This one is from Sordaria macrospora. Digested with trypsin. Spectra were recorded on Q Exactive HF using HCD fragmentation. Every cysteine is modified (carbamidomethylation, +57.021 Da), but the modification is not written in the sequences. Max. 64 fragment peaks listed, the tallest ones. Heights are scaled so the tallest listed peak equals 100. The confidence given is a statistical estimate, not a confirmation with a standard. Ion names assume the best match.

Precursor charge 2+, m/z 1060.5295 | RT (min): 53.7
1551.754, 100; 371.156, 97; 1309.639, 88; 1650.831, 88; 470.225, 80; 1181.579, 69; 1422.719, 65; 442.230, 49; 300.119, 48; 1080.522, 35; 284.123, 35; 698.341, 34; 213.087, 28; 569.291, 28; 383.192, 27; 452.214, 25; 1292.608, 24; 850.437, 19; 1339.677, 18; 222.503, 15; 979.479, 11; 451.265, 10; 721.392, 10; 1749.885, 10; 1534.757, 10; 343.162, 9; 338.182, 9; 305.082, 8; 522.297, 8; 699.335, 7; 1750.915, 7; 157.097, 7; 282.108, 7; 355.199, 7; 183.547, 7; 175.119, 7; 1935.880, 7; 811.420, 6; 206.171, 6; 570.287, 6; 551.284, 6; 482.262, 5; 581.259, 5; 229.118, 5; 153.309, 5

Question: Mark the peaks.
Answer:
1551.75  y(13)
371.16  b(4)
1309.64  y(11)
1650.83  y(14)
470.23  b(5)
1181.58  y(10)
1422.72  y(12)
442.23  a(5)
300.12  b(3)
1080.52  y(9)
284.12  PDA internal
698.34  b(7)
213.09  PD internal
569.29  b(6)
383.19  PDAV internal
452.21  b(5)-H2O
1292.61  y(11)-NH3
850.44  y(7)
979.48  y(8)
451.27  y(3)
721.39  y(6)
1749.89  y(15)
1534.76  y(13)-NH3
343.16  a(4)
338.18  y(2)
522.30  y(4)
157.10  a(2)
282.11  b(3)-H2O
175.12  y(1)
811.42  b(8)
551.28  b(6)-H2O
482.26  PDAVV internal
229.12  VE internal

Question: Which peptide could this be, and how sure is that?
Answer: SPDAVVEIQTTEEQAALYR (very high, 99%)

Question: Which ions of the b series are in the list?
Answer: b3, b4, b5, b6, b7 and b8.

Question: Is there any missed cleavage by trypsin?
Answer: No missed sites.

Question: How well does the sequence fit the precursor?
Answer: Computed m/z 1060.5289, giving +0.5 ppm error.